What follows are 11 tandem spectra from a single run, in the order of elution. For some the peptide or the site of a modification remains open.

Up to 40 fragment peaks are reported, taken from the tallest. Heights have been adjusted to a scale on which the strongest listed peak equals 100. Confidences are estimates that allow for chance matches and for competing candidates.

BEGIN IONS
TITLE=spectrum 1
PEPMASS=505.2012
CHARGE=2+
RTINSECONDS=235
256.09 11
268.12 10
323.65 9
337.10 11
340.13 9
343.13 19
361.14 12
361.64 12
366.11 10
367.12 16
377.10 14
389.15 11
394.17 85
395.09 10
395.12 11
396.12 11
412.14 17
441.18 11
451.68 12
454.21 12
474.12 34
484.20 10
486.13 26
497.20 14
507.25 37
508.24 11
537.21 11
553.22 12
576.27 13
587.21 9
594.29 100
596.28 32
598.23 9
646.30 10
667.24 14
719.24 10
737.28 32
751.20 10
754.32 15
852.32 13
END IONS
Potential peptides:
1. GES[-18.0106]C[+57.0215]SLC[+57.0215]SK | 0.50
2. GE[-18.0106]SC[+57.0215]SLC[+57.0215]SK | 0.40
These differ only in where the modification sits.
Peak assignments (top candidate):
394.17 → y3+
507.25 → y4+
594.29 → y5+
754.32 → y6+
256.09 → b3+
576.27 → y5-H2O+
737.28 → y6-NH3+
598.23 → b6-H2O+

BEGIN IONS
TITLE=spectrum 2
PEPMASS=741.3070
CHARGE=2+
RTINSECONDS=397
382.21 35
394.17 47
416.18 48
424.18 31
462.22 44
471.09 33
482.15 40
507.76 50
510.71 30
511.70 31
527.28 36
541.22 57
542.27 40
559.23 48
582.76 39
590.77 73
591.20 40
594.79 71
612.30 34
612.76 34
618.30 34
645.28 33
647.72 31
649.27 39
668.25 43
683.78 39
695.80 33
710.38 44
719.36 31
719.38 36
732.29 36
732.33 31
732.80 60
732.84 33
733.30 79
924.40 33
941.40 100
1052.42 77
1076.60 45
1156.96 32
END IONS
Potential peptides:
1. ADDKE[-18.0106]TC[+57.0215]FAEEGK | 0.35
2. something else | 0.65
Peak assignments:
462.22 → y4+
941.40 → y8+
1052.42 → y9+
590.77 → y10++
541.22 → b5+
510.71 → b9++
668.25 → b12++
732.80 → precursor-NH3++
733.30 → precursor-NH3++ isotope

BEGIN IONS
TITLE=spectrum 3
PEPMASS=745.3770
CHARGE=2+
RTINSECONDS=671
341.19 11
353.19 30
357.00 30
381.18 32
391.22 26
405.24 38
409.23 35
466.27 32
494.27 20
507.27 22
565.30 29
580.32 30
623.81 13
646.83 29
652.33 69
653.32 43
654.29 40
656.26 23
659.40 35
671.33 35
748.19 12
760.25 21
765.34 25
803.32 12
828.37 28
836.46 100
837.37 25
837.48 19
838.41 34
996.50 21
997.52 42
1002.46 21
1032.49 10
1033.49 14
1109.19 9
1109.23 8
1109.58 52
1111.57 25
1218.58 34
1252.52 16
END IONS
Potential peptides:
1. SVGHIC[+57.0215]GGSLIHPR | 0.90
Peak assignments:
409.23 → y3+
836.46 → y8+
996.50 → y9+
1109.58 → y10+
623.81 → y11++
652.33 → y12++
381.18 → b4+
494.27 → b5+
654.29 → b6+
1218.58 → b12+
837.37 → b9-H2O+
353.19 → a4+

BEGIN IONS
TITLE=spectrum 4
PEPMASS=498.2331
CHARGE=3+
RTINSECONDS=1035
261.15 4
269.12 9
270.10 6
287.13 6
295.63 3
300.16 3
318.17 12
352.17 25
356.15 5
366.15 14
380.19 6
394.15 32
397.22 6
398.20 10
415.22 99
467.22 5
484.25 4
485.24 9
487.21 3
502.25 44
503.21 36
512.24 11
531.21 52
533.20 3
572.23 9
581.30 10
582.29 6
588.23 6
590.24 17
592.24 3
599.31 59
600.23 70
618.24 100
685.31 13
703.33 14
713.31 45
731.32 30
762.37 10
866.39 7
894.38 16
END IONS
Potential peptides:
1. C[+39.9949]LHHSIYPSPGNK | 0.70
2. something else | 0.30
Peak assignments:
261.15 → y2+
318.17 → y3+
415.22 → y4+
502.25 → y5+
599.31 → y6+
300.16 → y6++
762.37 → y7+
394.15 → b3+
531.21 → b4+
618.24 → b5+
731.32 → b6+
894.38 → b7+
397.22 → y4-H2O+
398.20 → y4-NH3+
484.25 → y5-H2O+
581.30 → y6-H2O+
582.29 → y6-NH3+
600.23 → b5-H2O+
713.31 → b6-H2O+
487.21 → b8-H2O++
366.15 → a3+
503.21 → a4+
590.24 → a5+
703.33 → a6+
866.39 → a7+
269.12 → int(PGN)
356.15 → int(SPGN)

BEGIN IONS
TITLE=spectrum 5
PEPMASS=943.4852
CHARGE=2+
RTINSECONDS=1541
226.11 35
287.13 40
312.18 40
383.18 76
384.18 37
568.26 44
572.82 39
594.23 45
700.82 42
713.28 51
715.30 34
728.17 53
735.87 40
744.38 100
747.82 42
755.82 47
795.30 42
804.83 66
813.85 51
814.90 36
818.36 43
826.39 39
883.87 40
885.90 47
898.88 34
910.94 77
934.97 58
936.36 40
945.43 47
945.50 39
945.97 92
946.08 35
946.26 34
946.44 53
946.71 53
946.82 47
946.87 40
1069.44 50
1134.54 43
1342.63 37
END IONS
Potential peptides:
1. TANLPQKPSGGTSIC[+57.0215]GGLK | 0.30
2. something else | 0.70
Peak assignments:
934.97 → precursor-NH3++

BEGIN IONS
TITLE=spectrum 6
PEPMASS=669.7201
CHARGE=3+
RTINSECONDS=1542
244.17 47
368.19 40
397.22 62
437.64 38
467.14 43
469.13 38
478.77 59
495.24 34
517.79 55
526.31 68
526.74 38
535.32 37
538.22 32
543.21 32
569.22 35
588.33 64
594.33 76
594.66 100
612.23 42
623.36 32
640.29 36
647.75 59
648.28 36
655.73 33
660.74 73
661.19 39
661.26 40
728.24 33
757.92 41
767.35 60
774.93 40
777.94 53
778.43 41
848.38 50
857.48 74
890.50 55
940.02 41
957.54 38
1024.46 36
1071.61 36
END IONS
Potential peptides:
1. KVPQVSTPTLVEVSRS[-18.0106]LGK | 0.15
2. KVPQVSTPTLVEVS[-18.0106]RSLGK | 0.15
3. KVPQVSTPTLVE[-18.0106]VSRSLGK | 0.10
4. something else | 0.60
These differ only in where the modification sits.
Peak assignments (top candidate):
857.48 → y8+
478.77 → y9++
535.32 → y10++
777.94 → y15++
890.50 → y17++
940.02 → y18++
526.31 → b10++
517.79 → b10-NH3++

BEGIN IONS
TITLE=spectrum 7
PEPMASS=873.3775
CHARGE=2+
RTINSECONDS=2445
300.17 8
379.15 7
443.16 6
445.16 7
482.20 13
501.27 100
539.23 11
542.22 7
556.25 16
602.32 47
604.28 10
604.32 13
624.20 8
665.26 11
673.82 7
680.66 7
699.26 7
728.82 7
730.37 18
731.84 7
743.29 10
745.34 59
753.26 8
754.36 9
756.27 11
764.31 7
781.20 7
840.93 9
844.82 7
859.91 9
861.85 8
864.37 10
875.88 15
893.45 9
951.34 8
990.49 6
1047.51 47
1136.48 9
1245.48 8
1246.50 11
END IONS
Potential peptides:
1. C[+57.0215]LPQ[-17.0265]GC[+57.0215]GPYQTPQTR | 0.30
2. something else | 0.70
Peak assignments:
501.27 → y4+
602.32 → y5+
730.37 → y6+
893.45 → y7+
990.49 → y8+
1047.51 → y9+
604.28 → y10++
482.20 → b4+
539.23 → b5+
699.26 → b6+
756.27 → b7+
1245.48 → b11+
864.37 → precursor-H2O++
1246.50 → b11+ isotope

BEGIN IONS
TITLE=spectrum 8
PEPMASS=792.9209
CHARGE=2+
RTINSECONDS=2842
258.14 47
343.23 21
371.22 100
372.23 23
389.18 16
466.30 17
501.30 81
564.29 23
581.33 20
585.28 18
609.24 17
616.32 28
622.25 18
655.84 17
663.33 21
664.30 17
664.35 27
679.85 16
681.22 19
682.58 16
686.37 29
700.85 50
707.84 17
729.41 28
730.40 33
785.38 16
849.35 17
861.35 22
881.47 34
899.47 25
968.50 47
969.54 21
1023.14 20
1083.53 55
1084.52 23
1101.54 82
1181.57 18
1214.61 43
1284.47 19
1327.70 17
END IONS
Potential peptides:
1. GSLLIDSST[-18.0106]IDPAVSK | 0.20
2. GSLLIDSS[-18.0106]TIDPAVSK | 0.15
3. something else | 0.65
These differ only in where the modification sits.
Peak assignments (top candidate):
501.30 → y5+
616.32 → y6+
729.41 → y7+
899.47 → y9+
1101.54 → y11+
1214.61 → y12+
1327.70 → y13+
664.35 → y13++
371.22 → b4+
686.37 → b7+
881.47 → y9-H2O+
968.50 → y10-H2O+
1083.53 → y11-H2O+
1084.52 → y11-NH3+
655.84 → y13-NH3++
466.30 → b5-H2O+
581.33 → b6-H2O+
343.23 → a4+

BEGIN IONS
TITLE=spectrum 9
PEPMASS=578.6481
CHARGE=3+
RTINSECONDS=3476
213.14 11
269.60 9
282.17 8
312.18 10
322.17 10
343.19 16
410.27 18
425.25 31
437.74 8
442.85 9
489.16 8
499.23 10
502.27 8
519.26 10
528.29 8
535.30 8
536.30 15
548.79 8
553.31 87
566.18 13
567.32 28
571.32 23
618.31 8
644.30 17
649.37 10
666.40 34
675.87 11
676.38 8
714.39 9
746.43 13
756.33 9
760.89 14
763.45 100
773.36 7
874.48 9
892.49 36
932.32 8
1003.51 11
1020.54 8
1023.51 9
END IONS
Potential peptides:
1. VVWT[-18.0106]VFQEPIQLHR | 0.80
2. something else | 0.20
Peak assignments:
312.18 → y2+
425.25 → y3+
213.14 → y3++
553.31 → y4+
666.40 → y5+
763.45 → y6+
892.49 → y7+
1020.54 → y8+
567.32 → b5+
714.39 → b6+
535.30 → y4-H2O+
536.30 → y4-NH3+
649.37 → y5-NH3+
746.43 → y6-NH3+
874.48 → y7-H2O+
437.74 → y7-H2O++
1003.51 → y8-NH3+
502.27 → y8-NH3++

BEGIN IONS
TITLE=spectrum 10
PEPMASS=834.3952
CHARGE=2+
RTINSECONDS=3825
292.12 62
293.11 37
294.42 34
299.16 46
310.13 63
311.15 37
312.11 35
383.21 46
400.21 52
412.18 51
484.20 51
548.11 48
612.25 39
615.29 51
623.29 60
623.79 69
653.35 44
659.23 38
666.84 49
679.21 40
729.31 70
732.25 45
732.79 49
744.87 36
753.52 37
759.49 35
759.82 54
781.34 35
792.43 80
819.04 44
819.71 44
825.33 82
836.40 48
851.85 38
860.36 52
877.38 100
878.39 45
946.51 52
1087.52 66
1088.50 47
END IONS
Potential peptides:
1. SFDVGHSFPITGIQY | 0.60
2. something else | 0.40
Peak assignments:
310.13 → y2+
877.38 → b8+
1087.52 → b10+
623.29 → b12++
293.11 → y2-NH3+
623.79 → b12++ isotope

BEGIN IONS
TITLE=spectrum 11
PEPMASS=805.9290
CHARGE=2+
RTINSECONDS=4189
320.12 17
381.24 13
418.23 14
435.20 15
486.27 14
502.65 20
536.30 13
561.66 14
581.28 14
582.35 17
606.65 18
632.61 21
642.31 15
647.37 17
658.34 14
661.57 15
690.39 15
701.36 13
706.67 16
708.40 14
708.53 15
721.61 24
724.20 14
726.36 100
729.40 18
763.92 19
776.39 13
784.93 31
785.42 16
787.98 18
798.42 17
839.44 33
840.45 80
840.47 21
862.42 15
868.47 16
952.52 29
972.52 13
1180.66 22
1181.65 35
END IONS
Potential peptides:
1. STEIGK[+43.0058]LLSSYLEK | 0.40
2. something else | 0.60
Peak assignments:
726.36 → y6+
839.44 → y7+
952.52 → y8+
1180.66 → y10+
647.37 → y11++
972.52 → b9+
642.31 → b6-NH3+
868.47 → b8-NH3+

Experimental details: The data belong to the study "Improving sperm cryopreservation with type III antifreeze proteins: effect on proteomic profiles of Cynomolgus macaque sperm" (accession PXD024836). The sample: organism: Macaca fascicularis; material: sperm. The proteins underwent trypsin digestion. Spectrometer: timsTOF Pro.